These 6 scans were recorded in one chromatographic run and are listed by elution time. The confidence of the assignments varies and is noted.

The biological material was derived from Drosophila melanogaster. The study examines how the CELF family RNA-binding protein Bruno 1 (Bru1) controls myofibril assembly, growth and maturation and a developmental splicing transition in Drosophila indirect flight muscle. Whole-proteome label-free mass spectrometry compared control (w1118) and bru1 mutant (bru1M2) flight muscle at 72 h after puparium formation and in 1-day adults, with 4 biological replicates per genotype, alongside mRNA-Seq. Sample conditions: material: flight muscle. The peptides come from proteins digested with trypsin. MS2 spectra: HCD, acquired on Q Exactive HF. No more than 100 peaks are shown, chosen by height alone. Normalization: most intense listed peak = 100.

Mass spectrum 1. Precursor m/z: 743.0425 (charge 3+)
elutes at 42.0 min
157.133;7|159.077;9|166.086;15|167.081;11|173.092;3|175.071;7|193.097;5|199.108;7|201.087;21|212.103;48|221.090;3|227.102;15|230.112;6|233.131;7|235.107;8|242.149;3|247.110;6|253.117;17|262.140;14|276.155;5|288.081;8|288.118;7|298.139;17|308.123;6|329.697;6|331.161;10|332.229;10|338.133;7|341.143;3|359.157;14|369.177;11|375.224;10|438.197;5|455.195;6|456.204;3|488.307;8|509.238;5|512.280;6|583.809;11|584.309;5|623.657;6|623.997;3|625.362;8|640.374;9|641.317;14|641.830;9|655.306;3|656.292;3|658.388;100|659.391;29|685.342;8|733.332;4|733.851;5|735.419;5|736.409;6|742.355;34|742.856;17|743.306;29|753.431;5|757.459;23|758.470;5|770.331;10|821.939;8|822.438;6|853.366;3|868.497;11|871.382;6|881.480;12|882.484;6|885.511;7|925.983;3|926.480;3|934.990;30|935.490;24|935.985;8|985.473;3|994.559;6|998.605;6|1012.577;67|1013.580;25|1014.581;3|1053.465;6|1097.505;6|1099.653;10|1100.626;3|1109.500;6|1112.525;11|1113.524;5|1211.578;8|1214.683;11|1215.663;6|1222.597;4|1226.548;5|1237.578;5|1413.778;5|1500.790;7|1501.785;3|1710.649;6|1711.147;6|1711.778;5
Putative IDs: {"ASAEPEAASAQDTLQVPTQK(cam)K": "moderate, 70%", "ASAEPEAASAQDTLQVPTQKK(cam)": "very weak, 5%"}
Peak labels for the first candidate: 159.077 b2, 212.103 b3-H2O, 230.112 b3, 288.118 int SAE, 298.139 int AEP, 329.697 y5++, 331.161 a4, 332.229 y2, 341.143 b4-H2O, 359.157 b4, 369.177 int PEAA, 438.197 b5-H2O, 456.204 b5, 512.280 int PTQK(cam), 640.374 y5-H2O, 656.292 b7, 658.388 y5, 659.391 y5 iso1, 757.459 y6, 821.939 y15++, 822.438 y15++ iso1, 868.497 y7-NH3, 885.511 y7, 925.983 y17-H2O++, 926.480 y17-H2O++ iso1, 934.990 y17++, 935.490 y17++ iso1, 935.985 y17++ iso2, 998.605 y8, 1099.653 y9, 1214.683 y10, 1413.778 y12, 1500.790 y13, 1501.785 y13 iso1

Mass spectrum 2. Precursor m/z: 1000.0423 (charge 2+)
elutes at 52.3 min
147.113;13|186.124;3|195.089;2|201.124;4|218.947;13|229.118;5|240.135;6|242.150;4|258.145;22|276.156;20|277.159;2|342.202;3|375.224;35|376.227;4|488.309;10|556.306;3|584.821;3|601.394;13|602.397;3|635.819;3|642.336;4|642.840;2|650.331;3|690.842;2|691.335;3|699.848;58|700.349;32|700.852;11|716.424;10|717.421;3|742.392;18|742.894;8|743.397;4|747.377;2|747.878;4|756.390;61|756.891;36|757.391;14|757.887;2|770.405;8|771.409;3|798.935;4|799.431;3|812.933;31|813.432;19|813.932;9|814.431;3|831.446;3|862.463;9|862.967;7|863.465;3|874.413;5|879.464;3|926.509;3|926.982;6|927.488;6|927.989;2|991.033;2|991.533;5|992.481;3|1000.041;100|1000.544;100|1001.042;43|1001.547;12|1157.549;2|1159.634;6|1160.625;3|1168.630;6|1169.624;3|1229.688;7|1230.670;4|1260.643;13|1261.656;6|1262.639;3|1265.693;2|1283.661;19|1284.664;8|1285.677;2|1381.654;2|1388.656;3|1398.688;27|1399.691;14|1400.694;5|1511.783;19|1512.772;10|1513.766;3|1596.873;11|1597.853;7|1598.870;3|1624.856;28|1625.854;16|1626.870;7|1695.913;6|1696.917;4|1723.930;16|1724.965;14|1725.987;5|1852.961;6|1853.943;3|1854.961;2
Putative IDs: {"LQK(cam)EVDRLEDDLIVEK": "moderate, 75%"}
Peak labels: 147.113 y1, 201.124 int EV-CO, 229.118 int EV, 242.150 b2, 258.145 y2-H2O, 276.156 y2, 277.159 y2 iso1, 342.202 int DLI, 375.224 y3, 376.227 y3 iso1, 488.309 y4, 556.306 b4, 584.821 b9++, 601.394 y5, 602.397 y5 iso1, 642.336 b10++, 642.840 b10++ iso1, 690.842 b11-H2O++, 691.335 b11-NH3++, 699.848 b11++, 700.349 b11++ iso1, 700.852 b11++ iso2, 716.424 y6, 717.421 y6 iso1, 747.377 b12-H2O++, 747.878 b12-NH3++, 756.390 b12++, 756.891 b12++ iso1, 757.391 b12++ iso2, 757.887 b12++ iso3, 770.405 b6, 771.409 b6 iso1, 812.933 b13++, 813.432 b13++ iso1, 813.932 b13++ iso2, 814.431 b13++ iso3, 831.446 y7, 862.463 b14++, 862.967 b14++ iso1, 863.465 b14++ iso2, 879.464 y14++, 926.509 b7, 926.982 b15++, 927.488 b15++ iso1, 927.989 b15++ iso2, 991.033 prec-H2O++, 991.533 prec-NH3++, 1000.041 prec++, 1000.544 prec++ iso1, 1001.042 prec++ iso2, 1001.547 prec++ iso3, 1168.630 b9, 1169.624 b9 iso1, 1229.688 y10, 1283.661 b10, 1284.664 b10 iso1, 1285.677 b10 iso2, 1381.654 b11-NH3, 1398.688 b11, 1399.691 b11 iso1, 1400.694 b11 iso2, 1511.783 b12, 1624.856 b13, 1625.854 b13 iso1, 1626.870 b13 iso2, 1723.930 b14, 1852.961 b15

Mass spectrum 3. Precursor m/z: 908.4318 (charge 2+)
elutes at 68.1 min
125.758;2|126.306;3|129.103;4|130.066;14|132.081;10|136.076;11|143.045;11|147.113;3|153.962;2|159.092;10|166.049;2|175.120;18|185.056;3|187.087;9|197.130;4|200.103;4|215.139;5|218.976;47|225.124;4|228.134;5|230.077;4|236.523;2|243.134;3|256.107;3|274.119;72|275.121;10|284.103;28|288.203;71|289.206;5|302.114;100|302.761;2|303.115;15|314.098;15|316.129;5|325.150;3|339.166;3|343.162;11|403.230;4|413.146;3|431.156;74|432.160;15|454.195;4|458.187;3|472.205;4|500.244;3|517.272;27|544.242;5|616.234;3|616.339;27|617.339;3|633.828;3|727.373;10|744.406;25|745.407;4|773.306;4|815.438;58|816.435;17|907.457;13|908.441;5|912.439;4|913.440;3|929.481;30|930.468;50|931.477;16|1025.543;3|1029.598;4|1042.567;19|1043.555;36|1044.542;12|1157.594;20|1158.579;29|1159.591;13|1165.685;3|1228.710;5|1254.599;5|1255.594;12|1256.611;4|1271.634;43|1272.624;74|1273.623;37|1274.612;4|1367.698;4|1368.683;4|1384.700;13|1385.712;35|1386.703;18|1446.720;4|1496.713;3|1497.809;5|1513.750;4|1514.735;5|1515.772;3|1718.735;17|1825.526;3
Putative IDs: {"DWEINDLN(deam)AQVNDLR": "strong, 90%", "DWEIN(deam)DLNAQVNDLR": "very weak, 10%"}
Modified residues: deamidation on N8
Calculated mass: 1814.8435 Da
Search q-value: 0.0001
Peak labels for the first candidate: 159.092 imm(W), 175.120 y1, 200.103 int AQ, 215.139 int EI-CO, 225.124 int EI-H2O, 228.134 int IN, 230.077 int ND, 243.134 int EI, 274.119 a2, 275.121 a2 iso1, 284.103 b2-H2O, 288.203 y2, 289.206 y2 iso1, 302.114 b2, 303.115 b2 iso1, 316.129 int WE, 343.162 int IND, 403.230 y3, 413.146 b3-H2O, 431.156 b3, 432.160 b3 iso1, 458.187 int NDLN(deam), 472.205 int EIND, 500.244 y4-NH3, 517.272 y4, 544.242 b4, 616.339 y5, 617.339 y5 iso1, 727.373 y6-NH3, 744.406 y6, 745.407 y6 iso1, 773.306 b6, 815.438 y7, 816.435 y7 iso1, 912.439 y8-H2O, 913.440 y8-H2O iso1, 930.468 y8, 931.477 y8 iso1, 1025.543 y9-H2O, 1043.555 y9, 1158.579 y10, 1159.591 y10 iso1, 1254.599 y11-H2O, 1255.594 y11-NH3, 1272.624 y11, 1273.623 y11 iso1, 1367.698 y12-H2O, 1368.683 y12-NH3, 1385.712 y12, 1496.713 y13-H2O, 1514.735 y13

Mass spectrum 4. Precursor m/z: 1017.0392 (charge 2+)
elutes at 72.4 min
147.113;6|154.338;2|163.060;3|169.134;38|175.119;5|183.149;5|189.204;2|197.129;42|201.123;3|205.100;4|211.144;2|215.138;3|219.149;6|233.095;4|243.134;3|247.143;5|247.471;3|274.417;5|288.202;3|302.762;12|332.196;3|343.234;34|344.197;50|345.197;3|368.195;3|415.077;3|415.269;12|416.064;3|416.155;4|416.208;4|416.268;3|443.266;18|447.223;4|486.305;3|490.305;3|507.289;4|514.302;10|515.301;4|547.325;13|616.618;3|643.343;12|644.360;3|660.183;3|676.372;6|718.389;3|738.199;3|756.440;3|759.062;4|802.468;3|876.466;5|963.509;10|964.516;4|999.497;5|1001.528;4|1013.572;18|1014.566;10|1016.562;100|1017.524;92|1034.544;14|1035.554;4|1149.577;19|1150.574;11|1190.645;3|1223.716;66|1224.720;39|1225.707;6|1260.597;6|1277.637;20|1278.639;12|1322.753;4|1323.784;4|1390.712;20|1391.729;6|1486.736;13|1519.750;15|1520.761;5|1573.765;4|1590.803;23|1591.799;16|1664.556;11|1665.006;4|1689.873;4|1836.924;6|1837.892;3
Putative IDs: {"PVFVAELQDASSIEGFPVK": "very strong, 99%"}
Modified residues: none
Calculated mass: 2032.0517 Da
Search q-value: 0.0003
Peak labels: 147.113 y1, 169.134 a2, 197.129 b2, 201.123 int SI, 215.138 int EL-CO, 219.149 int VF-CO, 243.134 int EL, 247.143 int VF, 343.234 y3, 344.197 b3, 345.197 b3 iso1, 415.269 a4, 443.266 b4, 447.223 int FVAE, 486.305 a5, 490.305 y4, 514.302 b5, 515.301 b5 iso1, 547.325 y5, 643.343 b6, 676.372 y6, 756.440 b7, 876.466 y8, 963.509 y9, 964.516 y9 iso1, 999.497 b9, 1034.544 y10, 1035.554 y10 iso1, 1149.577 y11, 1150.574 y11 iso1, 1260.597 y12-NH3, 1277.637 y12, 1278.639 y12 iso1, 1390.712 y13, 1486.736 b14, 1519.750 y14, 1520.761 y14 iso1, 1573.765 y15-NH3, 1590.803 y15, 1591.799 y15 iso1, 1689.873 y16, 1836.924 y17

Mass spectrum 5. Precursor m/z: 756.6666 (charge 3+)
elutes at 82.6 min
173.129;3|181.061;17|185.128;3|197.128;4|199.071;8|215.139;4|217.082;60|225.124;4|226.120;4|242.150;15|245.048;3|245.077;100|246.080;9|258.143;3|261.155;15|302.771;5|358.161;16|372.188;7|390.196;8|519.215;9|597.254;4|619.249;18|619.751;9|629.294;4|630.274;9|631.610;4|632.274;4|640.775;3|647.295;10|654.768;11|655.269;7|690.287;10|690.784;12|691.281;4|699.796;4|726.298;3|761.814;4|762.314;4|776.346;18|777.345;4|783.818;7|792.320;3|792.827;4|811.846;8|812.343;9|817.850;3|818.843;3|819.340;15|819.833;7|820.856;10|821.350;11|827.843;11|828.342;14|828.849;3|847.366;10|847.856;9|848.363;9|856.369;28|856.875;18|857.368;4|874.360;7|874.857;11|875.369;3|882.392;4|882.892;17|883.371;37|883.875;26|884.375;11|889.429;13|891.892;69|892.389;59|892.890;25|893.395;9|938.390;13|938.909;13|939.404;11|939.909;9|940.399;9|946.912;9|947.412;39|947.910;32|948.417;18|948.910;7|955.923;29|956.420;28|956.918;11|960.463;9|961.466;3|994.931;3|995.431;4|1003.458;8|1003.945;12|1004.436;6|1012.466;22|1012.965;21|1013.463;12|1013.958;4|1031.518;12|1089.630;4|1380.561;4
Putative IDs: {"DELQAALEEAEAALEQEENK plus a calcium ion in place of two protons (+37.947 Da), site not determined": "strong, 90%"}
Peak labels: 185.128 int AL, 217.082 a2, 242.150 int LQ, 245.077 b2, 246.080 b2 iso1, 261.155 y2, 358.161 b3, 372.188 y3-H2O, 390.196 y3, 629.294 y5-H2O, 630.274 y5-NH3, 647.295 y5, 690.784 y12-H2O++, 691.281 y12-H2O++ iso1, 699.796 y12++, 776.346 y6, 777.345 y6 iso1, 811.846 y14-H2O++, 812.343 y14-H2O++ iso1, 820.856 y14++, 821.350 y14++ iso1, 847.366 y15-H2O++, 847.856 y15-NH3++, 848.363 y15-NH3++ iso1, 856.369 y15++, 856.875 y15++ iso1, 882.892 y16-H2O++, 883.371 y16-NH3++, 883.875 y16-NH3++ iso1, 884.375 y16-NH3++ iso2, 889.429 y7, 891.892 y16++, 892.389 y16++ iso1, 892.890 y16++ iso2, 893.395 y16++ iso3, 946.912 y17-H2O++, 947.412 y17-NH3++, 947.910 y17-NH3++ iso1, 948.417 y17-NH3++ iso2, 948.910 y17-NH3++ iso3, 955.923 y17++, 956.420 y17++ iso1, 956.918 y17++ iso2, 960.463 y8, 961.466 y8 iso1, 1003.458 y18-H2O++, 1003.945 y18-NH3++, 1012.466 y18++, 1012.965 y18++ iso1, 1013.463 y18++ iso2, 1013.958 y18++ iso3, 1031.518 y9, 1380.561 y12-H2O

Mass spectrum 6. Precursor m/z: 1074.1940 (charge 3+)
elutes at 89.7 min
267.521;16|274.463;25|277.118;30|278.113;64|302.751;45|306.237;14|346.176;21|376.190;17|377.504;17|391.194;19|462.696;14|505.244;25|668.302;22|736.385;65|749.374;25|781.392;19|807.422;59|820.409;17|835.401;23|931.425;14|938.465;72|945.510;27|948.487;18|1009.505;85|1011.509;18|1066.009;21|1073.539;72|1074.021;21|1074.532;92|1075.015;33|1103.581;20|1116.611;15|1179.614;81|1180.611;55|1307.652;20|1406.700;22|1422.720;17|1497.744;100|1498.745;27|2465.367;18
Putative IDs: {"YNLNYIALDGTIGC(cam)MVNGAGLAMATM(ox)DIIK via the M+1 peak": "moderate, 80%", "YNLNYIALDGTIGC(cam)MVN(deam)GAGLAMATM(ox)DIIK": "very weak, 5%"}
Peak labels for the first candidate: 278.113 b2, 391.194 b3, 505.244 b4, 668.302 b5, 736.385 y6, 781.392 b6, 807.422 y7, 835.401 b7-NH3, 938.465 y8, 945.510 y9-CH4SO, 948.487 b8-NH3, 1009.505 y9, 1179.614 y11, 1180.611 y11 iso1, 1307.652 y13, 1406.700 y27-NH3++